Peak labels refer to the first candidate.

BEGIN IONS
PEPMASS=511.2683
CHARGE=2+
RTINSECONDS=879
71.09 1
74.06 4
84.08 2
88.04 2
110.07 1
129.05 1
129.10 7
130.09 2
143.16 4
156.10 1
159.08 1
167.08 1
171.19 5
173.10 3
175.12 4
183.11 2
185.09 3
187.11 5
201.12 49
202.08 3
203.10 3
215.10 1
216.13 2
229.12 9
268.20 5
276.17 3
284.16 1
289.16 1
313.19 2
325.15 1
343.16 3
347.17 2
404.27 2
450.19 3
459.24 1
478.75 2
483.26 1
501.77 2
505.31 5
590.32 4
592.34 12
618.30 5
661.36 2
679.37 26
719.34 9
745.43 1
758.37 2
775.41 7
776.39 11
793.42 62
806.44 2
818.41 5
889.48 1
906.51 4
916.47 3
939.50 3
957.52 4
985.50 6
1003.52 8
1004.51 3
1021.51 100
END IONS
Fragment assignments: 175.12 y1 +R, 276.17 y2 +T, 505.31 y4 +TK, 592.34 y5 +S, 679.37 y6 +S, 793.42 y7 +N, 906.51 y8 +I, 229.12 b2 +DI, 343.16 b3 +N, 661.36 y6-H2O, 775.41 y7-H2O, 776.39 y7-NH3, 889.48 y8-NH3, 325.15 b3-H2O, 88.04 a1, 201.12 a2, 202.08 int(NS), 74.06 imm T, 84.08 imm K-NH3
Interpretation: DINSSTKTR, probability 99%
PTMs: none; Monoisotopic mass: 1020.5200 Da; Precursor mass error: +2.0 ppm; Intensity explained: 49%; Protein match: KN motif and ankyrin repeat domain-containing protein 1 (KANK1, Q14678); Taxon: Homo sapiens; Neutral mass: 1020.522 Da; Order not fixed by the main ion series: T6-K7

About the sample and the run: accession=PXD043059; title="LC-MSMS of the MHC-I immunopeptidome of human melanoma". The material is from Homo sapiens. The sample: extract: MHC class I immunoprecipitated peptides. The peptides were analyzed without enzymatic digestion. Source instrument: orbitrap.